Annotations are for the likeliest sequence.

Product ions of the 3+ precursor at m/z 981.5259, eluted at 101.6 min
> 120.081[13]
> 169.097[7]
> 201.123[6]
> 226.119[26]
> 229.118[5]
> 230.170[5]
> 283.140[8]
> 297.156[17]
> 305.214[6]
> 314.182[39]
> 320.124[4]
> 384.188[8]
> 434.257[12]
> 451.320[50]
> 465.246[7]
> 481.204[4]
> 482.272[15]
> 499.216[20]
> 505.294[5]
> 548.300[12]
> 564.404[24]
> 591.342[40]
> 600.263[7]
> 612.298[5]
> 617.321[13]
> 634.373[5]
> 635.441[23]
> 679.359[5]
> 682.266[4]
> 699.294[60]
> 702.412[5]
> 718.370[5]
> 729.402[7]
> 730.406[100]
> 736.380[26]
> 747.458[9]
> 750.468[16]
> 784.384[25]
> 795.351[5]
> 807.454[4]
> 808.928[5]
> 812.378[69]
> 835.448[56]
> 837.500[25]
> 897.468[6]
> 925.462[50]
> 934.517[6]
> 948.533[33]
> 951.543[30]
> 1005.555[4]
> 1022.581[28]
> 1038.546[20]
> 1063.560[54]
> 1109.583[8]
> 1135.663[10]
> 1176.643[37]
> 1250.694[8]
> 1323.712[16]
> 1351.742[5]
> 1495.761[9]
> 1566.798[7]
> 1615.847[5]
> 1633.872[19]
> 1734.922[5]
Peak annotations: 812.378: b4 | 699.294: b3 | 451.320: y1 | 925.462: b5 | 951.543: y6 | 1022.581: y7 | 784.384: a4 | 837.500: y5 | 564.404: y2 | 635.441: y3 | 499.216: PANTD internal | 1038.546: b6 | 1633.872: y13 | 750.468: y4 | 434.257: b1 | 548.300: b2 | 1135.663: y8 | 1250.694: y9 | 384.188: TPAN internal | 283.140: PAN internal | 1109.583: b7 | 169.097: PA internal | 934.517: y6-NH3 | 305.214: intact tag | 897.468: a5 | 201.123: VT internal | 1615.847: y13-H2O | 229.118: DL internal | 1351.742: y10 | 795.351: b4-NH3 | 1734.922: y14 | 612.298: PANTDL internal | 808.928: y13-NH3(2+) | 682.266: b3-NH3 | 1005.555: y7-NH3
Interpretation: [TMTpro]-ENC[Trioxidation]LILAVTPANTDLANSDALK[TMTpro]
Probability correct: 0.90
Modified residues: a TMTpro tag on the N-terminus, trioxidation on C3 and a TMTpro tag on K22; Chemical formula: C113[13C]14H214N28[15N]4O44S; Share of listed intensity explained: 51%; Bond coverage: 19 of 21; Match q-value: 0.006; From protein: Dynamin-3 (Dnm3, Q08877); Location: 167-188; Protein's organism: Rattus norvegicus

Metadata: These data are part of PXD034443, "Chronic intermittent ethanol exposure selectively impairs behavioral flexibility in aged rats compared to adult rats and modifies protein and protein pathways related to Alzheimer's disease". The sample is from Rattus norvegicus. The sample: material: hippocampus; time: young adult (8 weeks old at start); tmt mix: ethanol gavage and water gavage rats; fraction: 23. Proteolysis was carried out with trypsin. MS used: Q Exactive HF.